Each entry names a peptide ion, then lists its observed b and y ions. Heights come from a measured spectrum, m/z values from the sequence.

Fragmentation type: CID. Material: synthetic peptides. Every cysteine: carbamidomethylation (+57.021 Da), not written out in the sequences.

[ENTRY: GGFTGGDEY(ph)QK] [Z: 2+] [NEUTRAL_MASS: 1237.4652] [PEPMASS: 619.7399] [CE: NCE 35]
       M/Z       RA % Annotation
================================
  262.1186          8         b3
  275.1714          3         y2
  363.1663         23         b4
  420.1878          9         b5
  477.2092          4         b6
  489.1842         43       y8^2
  518.2010         17         y3
  562.7184         25       y9^2
  591.2292          3      y10^2
  592.2361          8         b7
  647.2437         12         y4
  721.2787          6         b8
  762.2706         14         y5
  819.2921         45         y6
  876.3135        100         y7
  964.3084          6         b9
  977.3612         39         y8
 1092.3669          7        b10
$$$$

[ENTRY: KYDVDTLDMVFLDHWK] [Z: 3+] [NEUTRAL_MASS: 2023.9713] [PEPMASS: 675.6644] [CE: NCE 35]
       M/Z       RA % Annotation
================================
  292.1656          1         b2
  333.1921          9         y2
  407.1925          2         b3
  418.2134          1       b7^2
  423.2189         10       y6^2
  470.2510          8         y3
  472.7531          4       y7^2
  475.7269          2       b8^2
  506.2609          3         b4
  538.2733          8       y8^2
  541.2471          3       b9^2
  585.2780         18         y4
  590.7814          3      b10^2
  595.7868          6       y9^2
  621.2878          5         b5
  652.3288          2      y10^2
  664.3156          8      b11^2
  698.3621         31         y5
  702.8527          6      y11^2
  720.8576          1      b12^2
  722.3356          5         b6
  760.3661          4      y12^2
  778.3711          1      b13^2
  809.9003          8      y13^2
  835.4196          4         b7
  845.4304         45         y6
  846.9005         28      b14^2
  867.4138         13      y14^2
  939.9402          6      b15^2
  944.4988         10         y7
  948.9455        100      y15^2
  950.4465         22         b8
 1075.5393          4         y8
 1081.4871         14         b9
 1180.5554          7        b10
 1190.5663          3         y9
 1327.6239          2        b11
$$$$

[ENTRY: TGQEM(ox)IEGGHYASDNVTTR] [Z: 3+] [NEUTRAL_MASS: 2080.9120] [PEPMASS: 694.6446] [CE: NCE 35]
       M/Z       RA % Annotation
================================
  276.1666          2         y2
  287.1350          5         b3
  295.6665          1       y5^2
  353.1799          2       y6^2
  377.2143          7         y3
  396.6960          1       y7^2
  416.1776         11         b4
  432.2145          1       y8^2
  476.2827          4         y4
  513.7462          2       y9^2
  528.7244         10      b10^2
  563.2130          5         b5
  582.2756         14      y10^2
  590.3256         20         y5
  610.2560         22      b11^2
  639.2971         45      y12^2
  645.7746         11      b12^2
  676.2971         26         b6
  703.8184         31      y13^2
  705.3526         11         y6
  746.8041          9      b14^2
  760.3604         54      y14^2
  792.3846         34         y7
  803.8256          3      b15^2
  805.3397         10         b7
  833.8781         73      y15^2
  853.3597          4      b16^2
  862.3611          2         b8
  863.4218         36         y8
  898.3994        100      y16^2
  903.8836          2      b17^2
  919.3826          1         b9
  954.4074          8      b18^2
  962.4287         13      y17^2
  990.9395         10      y18^2
 1026.4851         22         y9
 1056.4415          3        b10
 1163.5439          2        y10
 1277.5869          2        y12
$$$$